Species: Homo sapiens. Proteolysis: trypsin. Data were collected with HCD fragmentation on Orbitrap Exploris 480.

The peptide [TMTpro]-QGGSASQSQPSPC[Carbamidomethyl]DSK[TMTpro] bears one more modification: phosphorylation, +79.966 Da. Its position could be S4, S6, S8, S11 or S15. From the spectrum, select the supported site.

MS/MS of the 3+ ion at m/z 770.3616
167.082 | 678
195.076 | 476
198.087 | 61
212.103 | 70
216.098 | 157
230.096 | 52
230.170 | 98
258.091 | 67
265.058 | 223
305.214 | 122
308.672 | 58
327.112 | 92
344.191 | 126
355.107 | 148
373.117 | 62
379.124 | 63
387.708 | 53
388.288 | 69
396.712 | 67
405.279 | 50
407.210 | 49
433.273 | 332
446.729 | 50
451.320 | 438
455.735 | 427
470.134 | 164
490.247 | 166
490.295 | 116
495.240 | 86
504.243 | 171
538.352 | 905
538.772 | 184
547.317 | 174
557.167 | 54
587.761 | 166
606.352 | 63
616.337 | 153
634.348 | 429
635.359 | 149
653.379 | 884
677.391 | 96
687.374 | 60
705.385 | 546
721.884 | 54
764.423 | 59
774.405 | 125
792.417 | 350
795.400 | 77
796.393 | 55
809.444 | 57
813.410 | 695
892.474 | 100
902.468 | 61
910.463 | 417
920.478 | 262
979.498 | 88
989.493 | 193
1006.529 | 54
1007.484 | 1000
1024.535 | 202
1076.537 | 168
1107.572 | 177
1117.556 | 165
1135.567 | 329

It is on S11, making the peptide [TMTpro]-QGGSASQSQPS[Phospho]PC[Carbamidomethyl]DSK[TMTpro]. Localization to S11 is in line with y7^2 at 587.761 and b9 at 1135.567; localization to S8 is not. Localization to S11 is in line with y2 at 538.352, y3 at 653.379 and y4 at 813.410; localization to S15 is not. b6 at 792.417, b7 at 920.478 and b9 at 1135.567 will fit S11 but will not fit S6.

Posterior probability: 99%
Interpreted peaks: 198.087 (int(SQ-H2O)); 216.098 (int(SQ)); 230.096 (int(PC[Carbamidomethyl]-CO)); 258.091 (int(PC[Carbamidomethyl])); 265.058 (int(PS[Phospho])); 305.214 (intact tag); 373.117 (int(PC[Carbamidomethyl]D)); 405.279 (a1); 407.210 (y4^2); 433.273 (b1); 446.729 (y5-H2O^2); 451.320 (y1); 455.735 (y5^2); 490.247 (y6-H3PO4^2); 490.295 (b2); 538.352 (y2); 538.772 (y7-H3PO4^2); 547.317 (b3); 587.761 (y7^2); 606.352 (a4); 616.337 (b4-H2O); 634.348 (b4); 653.379 (y3); 677.391 (a5); 687.374 (b5-H2O); 705.385 (b5); 764.423 (a6); 774.405 (b6-H2O); 792.417 (b6); 795.400 (y4-H2O); 813.410 (y4); 902.468 (b7-H2O); 910.463 (y5); 920.478 (b7); 989.493 (b8-H2O); 1076.537 (y7-H3PO4); 1107.572 (a9); 1117.556 (b9-H2O); 1135.567 (b9)